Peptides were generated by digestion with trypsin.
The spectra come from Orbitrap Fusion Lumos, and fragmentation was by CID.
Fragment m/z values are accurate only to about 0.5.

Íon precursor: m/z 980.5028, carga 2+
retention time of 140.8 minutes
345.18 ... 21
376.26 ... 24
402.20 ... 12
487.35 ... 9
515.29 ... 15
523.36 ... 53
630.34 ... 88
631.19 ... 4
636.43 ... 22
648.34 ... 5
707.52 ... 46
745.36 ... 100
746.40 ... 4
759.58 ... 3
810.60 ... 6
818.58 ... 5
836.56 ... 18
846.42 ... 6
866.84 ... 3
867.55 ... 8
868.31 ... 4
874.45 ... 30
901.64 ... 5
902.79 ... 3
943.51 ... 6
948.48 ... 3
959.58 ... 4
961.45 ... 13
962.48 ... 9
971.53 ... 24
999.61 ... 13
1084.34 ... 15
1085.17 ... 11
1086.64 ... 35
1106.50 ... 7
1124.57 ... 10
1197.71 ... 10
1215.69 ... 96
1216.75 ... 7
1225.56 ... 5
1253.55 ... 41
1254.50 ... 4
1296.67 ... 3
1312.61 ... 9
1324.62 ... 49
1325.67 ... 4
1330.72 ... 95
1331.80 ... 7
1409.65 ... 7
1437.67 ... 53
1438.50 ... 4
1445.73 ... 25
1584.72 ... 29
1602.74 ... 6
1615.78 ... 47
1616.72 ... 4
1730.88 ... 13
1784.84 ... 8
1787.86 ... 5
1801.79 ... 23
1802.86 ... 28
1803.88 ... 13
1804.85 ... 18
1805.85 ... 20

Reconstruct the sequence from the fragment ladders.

The neutral mass calculated from the precursor m/z 980.5028 and charge 2+ is 1958.991 Da.

From a start of water plus a proton (19.018), the y ions read from the C-terminal end:
y1 376.26: +357.24 = K(+229.16)
y2 523.36: +147.10 = F
y3 636.43: +113.07 = L/I
y4 707.52: +71.09 = A
y5 836.56: +129.04 = E
y6 999.61: +163.05 = Y
y7 1086.64: +87.03 = S
y8 1215.69: +129.05 = E
y9 1330.72: +115.03 = D
y10 1445.73: +115.01 = D
y12 1615.78: +170.05 = possibly A + V, or G + L/I (order not shown)
Step from the last y ion to MH+: 344.22 = D with the terminal +229.16

Reading from the N-terminal end, the b series starts at a proton (1.007):
b1 345.18: +344.17 = D with the terminal +229.16
b2 402.20: +57.02 = G
b3 515.29: +113.09 = L/I
b4 630.34: +115.05 = D
b5 745.36: +115.02 = D
b6 874.45: +129.09 = E
b7 961.45: +87.00 = S
b8 1124.57: +163.12 = Y
b9 1253.55: +128.98 = E
b10 1324.62: +71.07 = A
b11 1437.67: +113.05 = L/I
b12 1584.72: +147.05 = F
Mass difference, last b ion to MH+ minus H2O: 357.27 = K(+229.16)

(+229.16)-DGIDDESYEAIFK(+229.16), calculated mass 1958.988 Da, is the peptide that was matched. The ladders do not distinguish L from I.

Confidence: 99%
Peak assignments: b(1) at 345.18, y(1) at 376.26, b(2) at 402.20, a(3) at 487.35, b(3) at 515.29, y(2) at 523.36, b(4) at 630.34, b(4) 13C at 631.19, y(3) at 636.43, y(4) at 707.52, b(5) at 745.36, b(5) 13C at 746.40, y(5)-H2O at 818.58, y(5) at 836.56, a(6) at 846.42, b(6) at 874.45, b(7)-H2O at 943.51, b(7) at 961.45, b(7) 13C at 962.48, precursor-H2O(2+) at 971.53, y(6) at 999.61, y(7) at 1086.64, b(8)-H2O at 1106.50, b(8) at 1124.57, y(8)-H2O at 1197.71, y(8) at 1215.69, y(8) 13C at 1216.75, a(9) at 1225.56, b(9) at 1253.55, b(9) 13C at 1254.50, a(10) at 1296.67, y(9)-H2O at 1312.61, b(10) at 1324.62, b(10) 13C at 1325.67, y(9) at 1330.72, y(9) 13C at 1331.80, a(11) at 1409.65, b(11) at 1437.67, b(11) 13C at 1438.50, y(10) at 1445.73, b(12) at 1584.72, y(12) at 1615.78, y(12) 13C at 1616.72